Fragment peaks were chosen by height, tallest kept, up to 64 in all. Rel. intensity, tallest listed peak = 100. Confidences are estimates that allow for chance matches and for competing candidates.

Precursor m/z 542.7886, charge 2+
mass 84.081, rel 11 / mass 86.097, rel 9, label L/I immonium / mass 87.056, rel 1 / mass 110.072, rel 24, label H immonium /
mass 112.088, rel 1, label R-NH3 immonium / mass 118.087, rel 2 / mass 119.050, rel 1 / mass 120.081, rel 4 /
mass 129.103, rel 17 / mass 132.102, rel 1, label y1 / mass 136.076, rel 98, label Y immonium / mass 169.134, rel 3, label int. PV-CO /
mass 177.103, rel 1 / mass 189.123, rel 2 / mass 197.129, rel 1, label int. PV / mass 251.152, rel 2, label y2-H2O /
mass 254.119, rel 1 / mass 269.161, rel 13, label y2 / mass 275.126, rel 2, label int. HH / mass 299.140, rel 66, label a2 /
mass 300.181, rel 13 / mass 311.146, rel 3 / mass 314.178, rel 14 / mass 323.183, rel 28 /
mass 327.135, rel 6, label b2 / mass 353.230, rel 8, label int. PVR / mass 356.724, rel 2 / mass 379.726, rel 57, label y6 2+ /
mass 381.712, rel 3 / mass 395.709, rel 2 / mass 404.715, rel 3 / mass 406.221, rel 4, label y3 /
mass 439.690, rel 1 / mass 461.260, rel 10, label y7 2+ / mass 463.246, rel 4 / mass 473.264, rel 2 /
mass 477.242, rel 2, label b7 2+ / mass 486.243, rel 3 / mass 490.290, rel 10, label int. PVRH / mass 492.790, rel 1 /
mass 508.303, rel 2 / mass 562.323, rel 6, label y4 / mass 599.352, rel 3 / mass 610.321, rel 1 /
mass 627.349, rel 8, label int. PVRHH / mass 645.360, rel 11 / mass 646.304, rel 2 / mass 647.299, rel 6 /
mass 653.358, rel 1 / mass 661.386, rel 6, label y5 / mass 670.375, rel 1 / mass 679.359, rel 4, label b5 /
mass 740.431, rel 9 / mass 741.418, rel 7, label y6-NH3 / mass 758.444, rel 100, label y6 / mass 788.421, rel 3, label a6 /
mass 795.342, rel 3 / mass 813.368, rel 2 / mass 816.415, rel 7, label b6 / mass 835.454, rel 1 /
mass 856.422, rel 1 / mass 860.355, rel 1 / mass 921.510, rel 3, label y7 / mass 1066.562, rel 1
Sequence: YYPVRHHL
Certainty: confident, 99%
Alternatives: none
Modified residues: none; Elemental formula: C52H73N15O11; Calculated mass: 1083.5614 Da; Precursor error: +1.2 ppm; Share of listed intensity explained: 74%; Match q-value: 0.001; From protein: Transformation/transcription domain-associated protein (TRRAP, Q9Y4A5); Residues: 1974-1981; Taxon: Homo sapiens; Precursor neutral mass: 1083.563 Da; Order taken from the database: none

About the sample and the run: Organism(s): Homo sapiens. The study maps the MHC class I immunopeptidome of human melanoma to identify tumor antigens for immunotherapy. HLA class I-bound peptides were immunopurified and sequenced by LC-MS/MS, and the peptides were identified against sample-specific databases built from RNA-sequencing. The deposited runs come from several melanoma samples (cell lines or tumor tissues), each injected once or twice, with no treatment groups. The sample: extract: MHC class I immunoprecipitated peptides. These are peptides measured without any protease digest. MS instrument: orbitrap.